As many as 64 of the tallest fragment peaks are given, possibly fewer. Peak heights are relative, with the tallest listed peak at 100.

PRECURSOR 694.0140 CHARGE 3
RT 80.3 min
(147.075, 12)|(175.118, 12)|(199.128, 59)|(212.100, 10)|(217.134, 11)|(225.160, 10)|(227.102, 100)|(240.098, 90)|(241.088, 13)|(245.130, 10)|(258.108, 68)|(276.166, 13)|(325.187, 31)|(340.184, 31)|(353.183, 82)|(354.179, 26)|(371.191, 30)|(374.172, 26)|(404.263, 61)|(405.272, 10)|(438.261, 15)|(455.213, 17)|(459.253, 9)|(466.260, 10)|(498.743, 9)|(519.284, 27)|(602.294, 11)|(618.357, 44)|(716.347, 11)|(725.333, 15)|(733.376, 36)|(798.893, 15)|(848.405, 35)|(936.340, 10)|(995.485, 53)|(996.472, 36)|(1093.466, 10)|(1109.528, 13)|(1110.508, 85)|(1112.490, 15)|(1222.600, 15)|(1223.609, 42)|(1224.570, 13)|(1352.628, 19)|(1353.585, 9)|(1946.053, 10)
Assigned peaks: 175.12 [y1 +R], 276.17 [y2 +T], 404.26 [y3 +K], 519.28 [y4 +D], 618.36 [y5 +V], 733.38 [y6 +D], 848.41 [y7 +D], 995.49 [y8 +F], 1110.51 [y9 +N[Deamidated]], 1223.61 [y10 +I], 1352.63 [y11 +E], 725.33 [y12²⁺ +P], 798.89 [y13²⁺ +F], 258.11 [b2 +EQ], 371.19 [b3 +L], 716.35 [y6-NH3], 1093.47 [y9-NH3], 240.10 [b2-H2O], 353.18 [b3-H2O], 466.26 [b4-H2O], 227.10 [int PE], 340.18 [int PEI], 374.17 [int FPE], 455.21 [int PEIN[Deamidated]]
Matches:
* EQLIFPEIN[Deamidated]FDDVDKTR (0.90)
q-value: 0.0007 | Neutral mass: 2079.020 Da | Order not shown by the fragments: E1-Q2

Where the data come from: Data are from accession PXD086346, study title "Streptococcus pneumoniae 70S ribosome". This one is from Streptococcus pneumoniae TIGR4. Recorded for this sample: strain: TIGR4; material: purified 70S ribosome; extract: in-gel trypsin digest, three gel slices. Enzymatic digestion was performed using trypsin. MS instrument: Q Exactive HF.